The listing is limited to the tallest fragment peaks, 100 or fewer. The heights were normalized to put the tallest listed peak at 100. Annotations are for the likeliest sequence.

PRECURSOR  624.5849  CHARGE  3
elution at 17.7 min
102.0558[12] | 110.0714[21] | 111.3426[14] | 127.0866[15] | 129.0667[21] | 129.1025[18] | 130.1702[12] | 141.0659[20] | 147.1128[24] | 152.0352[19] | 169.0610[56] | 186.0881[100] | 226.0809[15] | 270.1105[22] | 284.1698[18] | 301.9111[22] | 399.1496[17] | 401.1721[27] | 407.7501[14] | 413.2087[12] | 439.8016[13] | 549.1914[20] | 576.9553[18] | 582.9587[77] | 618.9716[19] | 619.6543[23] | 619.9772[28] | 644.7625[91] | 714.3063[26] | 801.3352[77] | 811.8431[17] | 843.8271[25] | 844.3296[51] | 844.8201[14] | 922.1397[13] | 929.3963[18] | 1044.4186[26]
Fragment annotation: 147.1128 is y1 | 284.1698 is y2 | 413.2087 is y3 | 714.3063 is y6 | 801.3352 is y7 | 401.1721 is y7(2+) | 929.3963 is y9 | 1044.4186 is y10 | 644.7625 is y12(2+) | 843.8271 is y16(2+) | 186.0881 is b2 | 129.1025 is y1-18 | 169.0610 is b2-17 | 226.0809 is b3-17 | 129.0667 is internal GA | 270.1105 is internal GPD | 399.1496 is internal GPDE | 102.0558 is E immonium | 110.0714 is H immonium
Proposed peptides:
1. GQGPDEPM(+15.99)DGASGEN(+0.98)EHK: favoured, 80%
2. GQGPDEP(+15.99)MDGASGEN(+0.98)EHK: outside chance, 15%
Too few site-determining ions to place the modification firmly.
Protein's organism: Mus musculus

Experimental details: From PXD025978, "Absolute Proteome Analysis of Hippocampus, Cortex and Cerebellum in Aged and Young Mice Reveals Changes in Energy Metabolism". Origin (species): Mus musculus. Conditions of this sample: strain: C57BL/10J; extract: SDS lysate, MED FASP LysC and trypsin digest. Digest: trypsin. Instrument = Q Exactive HF; fragmentation = HCD.